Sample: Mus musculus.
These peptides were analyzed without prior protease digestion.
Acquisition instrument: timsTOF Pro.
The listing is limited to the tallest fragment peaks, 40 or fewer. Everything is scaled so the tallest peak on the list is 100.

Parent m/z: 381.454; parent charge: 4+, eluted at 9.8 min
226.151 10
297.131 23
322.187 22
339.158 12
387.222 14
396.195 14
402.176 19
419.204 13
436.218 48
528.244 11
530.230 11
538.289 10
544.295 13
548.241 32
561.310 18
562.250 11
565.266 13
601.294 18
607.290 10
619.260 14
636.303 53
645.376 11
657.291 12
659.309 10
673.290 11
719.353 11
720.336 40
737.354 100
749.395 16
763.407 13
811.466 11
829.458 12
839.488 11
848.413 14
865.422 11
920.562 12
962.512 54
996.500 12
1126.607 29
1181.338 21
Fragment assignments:
322.187 → y2+ +FR
565.266 → y4+ +EN
636.303 → y5+ +A
737.354 → y6+ +T
962.512 → y8+ +PK
561.310 → b5+
544.295 → b10++
419.204 → y3-NH3+
548.241 → y4-NH3+
719.353 → y6-H2O+
720.336 → y6-NH3+
848.413 → y7-NH3+
Shortlist:
1. FADKVPKTAENFR, 99%
Modifications: none; Formula: C69H107N19O20; Share of listed intensity explained: 48%; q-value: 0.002; Protein: Peptidyl-prolyl cis-trans isomerase A (Ppia, P17742); Protein's organism: Mus musculus